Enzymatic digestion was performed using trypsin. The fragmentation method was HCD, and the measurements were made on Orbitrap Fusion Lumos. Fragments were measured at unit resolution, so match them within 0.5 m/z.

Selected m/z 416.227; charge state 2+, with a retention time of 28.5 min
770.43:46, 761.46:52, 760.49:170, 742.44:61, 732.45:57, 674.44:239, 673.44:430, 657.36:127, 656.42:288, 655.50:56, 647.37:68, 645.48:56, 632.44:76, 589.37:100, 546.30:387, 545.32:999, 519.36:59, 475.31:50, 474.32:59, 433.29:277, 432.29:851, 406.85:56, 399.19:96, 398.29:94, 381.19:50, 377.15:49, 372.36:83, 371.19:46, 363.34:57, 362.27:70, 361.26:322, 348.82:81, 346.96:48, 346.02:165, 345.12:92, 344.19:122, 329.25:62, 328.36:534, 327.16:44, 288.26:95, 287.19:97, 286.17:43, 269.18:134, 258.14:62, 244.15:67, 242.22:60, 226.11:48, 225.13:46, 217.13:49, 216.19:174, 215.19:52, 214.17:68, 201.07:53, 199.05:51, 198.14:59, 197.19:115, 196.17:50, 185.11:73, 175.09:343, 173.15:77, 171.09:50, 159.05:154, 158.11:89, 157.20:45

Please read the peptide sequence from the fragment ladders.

Given a precursor m/z of 416.227 and a charge of 2+, the neutral mass equals 830.439 Da.

y series, C-terminal residue first, counted from water plus a proton (19.018):
y1 175.09: +156.07 = R
y2 361.26: +186.17 = W
y3 432.29: +71.03 = A
y4 545.32: +113.03 = L/I
y5 673.44: +128.12 = K/Q
y6 760.49: +87.05 = S
Remaining mass between the last y ion and MH+: 70.96 = A

Peptide: ASQIAWR | calculated mass: 830.440 Da. Note that the steps do not separate L from I or K from Q.

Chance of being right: 0.98
Labelled peaks: {"y1-H2O": 157.20, "y1-NH3": 158.11, "y1": 175.09, "b3-H2O": 269.18, "b3": 287.19, "y2-NH3": 344.19, "y2": 361.26, "y2 isotope": 362.27, "y3": 432.29, "y3 isotope": 433.29, "y4": 545.32, "y4 isotope": 546.30, "y5-NH3": 656.42, "y5": 673.44, "y5 isotope": 674.44, "y6-H2O": 742.44, "y6": 760.49, "y6 isotope": 761.46}